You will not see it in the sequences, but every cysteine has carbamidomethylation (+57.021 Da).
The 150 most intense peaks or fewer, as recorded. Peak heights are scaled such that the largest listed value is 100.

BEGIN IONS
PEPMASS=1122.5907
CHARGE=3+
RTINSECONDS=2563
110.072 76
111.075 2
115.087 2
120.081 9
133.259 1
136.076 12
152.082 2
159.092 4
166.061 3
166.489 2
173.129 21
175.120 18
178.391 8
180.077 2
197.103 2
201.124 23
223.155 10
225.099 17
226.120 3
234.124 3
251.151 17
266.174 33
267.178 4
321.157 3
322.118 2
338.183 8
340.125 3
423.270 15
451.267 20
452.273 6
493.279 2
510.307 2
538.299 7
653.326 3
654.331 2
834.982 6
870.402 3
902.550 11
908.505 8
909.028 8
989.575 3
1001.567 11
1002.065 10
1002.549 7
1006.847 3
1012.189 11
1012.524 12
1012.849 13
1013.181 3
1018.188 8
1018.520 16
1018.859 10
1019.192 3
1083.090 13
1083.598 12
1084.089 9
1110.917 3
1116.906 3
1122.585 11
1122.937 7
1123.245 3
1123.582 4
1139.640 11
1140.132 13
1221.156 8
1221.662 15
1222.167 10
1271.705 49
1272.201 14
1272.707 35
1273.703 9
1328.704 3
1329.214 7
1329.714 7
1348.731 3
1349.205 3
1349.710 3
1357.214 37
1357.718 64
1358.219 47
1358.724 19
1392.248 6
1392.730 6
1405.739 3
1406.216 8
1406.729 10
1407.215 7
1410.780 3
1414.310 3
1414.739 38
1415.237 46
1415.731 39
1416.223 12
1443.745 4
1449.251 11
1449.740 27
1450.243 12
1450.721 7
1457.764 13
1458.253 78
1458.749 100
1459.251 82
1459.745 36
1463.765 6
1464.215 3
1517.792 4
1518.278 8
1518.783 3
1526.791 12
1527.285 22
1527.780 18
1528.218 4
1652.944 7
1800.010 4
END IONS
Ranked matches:
- SLLHSN(+0.98)GNTYLYWFLQRPGQSPQLLIYR 99%
Elemental formula: C157H233N41O42
Calculated mass: 3364.7357 Da
Share of listed intensity explained: 84%
Cleavages seen: 18 of 27
Assignments:
- immonium H, 110.072
- immonium H 13C, 111.075
- immonium F, 120.081
- immonium Y, 136.076
- immonium W, 159.092
- a2, 173.129
- y1, 175.120
- int HS-CO, 197.103
- b2, 201.124
- int LH-CO, 223.155
- int HS, 225.099
- int PQ, 226.120
- int LH, 251.151
- y2-NH3, 321.157
- int HSN(+0.98)-H2O, 322.118
- y2, 338.183
- int HSN(+0.98), 340.125
- a4, 423.270
- b4, 451.267
- b4 13C, 452.273
- a5, 510.307
- b5, 538.299
- b6, 653.326
- b6 13C, 654.331
- y14(2+), 834.982
- y7, 902.550
- y15(2+), 908.505
- y8, 989.575
- y16(2+), 1001.567
- y16(2+) 13C, 1002.065
- y25(3+), 1018.188
- y25(3+) 13C, 1018.520
- y25(3+) 13C2, 1018.859
- y25(3+) 13C3, 1019.192
- y17(2+), 1083.090
- y17(2+) 13C, 1083.598
- parent-NH3(3+), 1116.906
- parent(3+), 1122.585
- y18(2+), 1139.640
- y18(2+) 13C, 1140.132
- y19(2+), 1221.156
- y19(2+) 13C, 1221.662
- y19(2+) 13C2, 1222.167
- y11, 1271.705
- y11 13C, 1272.707
- y11 13C2, 1273.703
- y21(2+), 1328.704
- y21(2+) 13C, 1329.214
- y21(2+) 13C2, 1329.714
- y22(2+), 1357.214
- y22(2+) 13C, 1357.718
- y22(2+) 13C2, 1358.219
- y22(2+) 13C3, 1358.724
- y23-H2O(2+), 1405.739
- y23-NH3(2+), 1406.216
- y23-NH3(2+) 13C, 1406.729
- y12-NH3, 1410.780
- y23(2+), 1414.739
- y23(2+) 13C, 1415.237
- y23(2+) 13C2, 1415.731
- y23(2+) 13C3, 1416.223
- b25-H2O(2+), 1449.251
- b25-NH3(2+), 1449.740
- b25-NH3(2+) 13C, 1450.243
- b25(2+), 1458.253
- b25(2+) 13C, 1458.749
- b25(2+) 13C2, 1459.251
- b25(2+) 13C3, 1459.745
- y25-H2O(2+), 1517.792
- y25(2+), 1526.791
- y25(2+) 13C, 1527.285
- y25(2+) 13C2, 1527.780

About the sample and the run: Proteolytic enzyme: trypsin. Data were collected with HCD fragmentation on Orbitrap Fusion Lumos.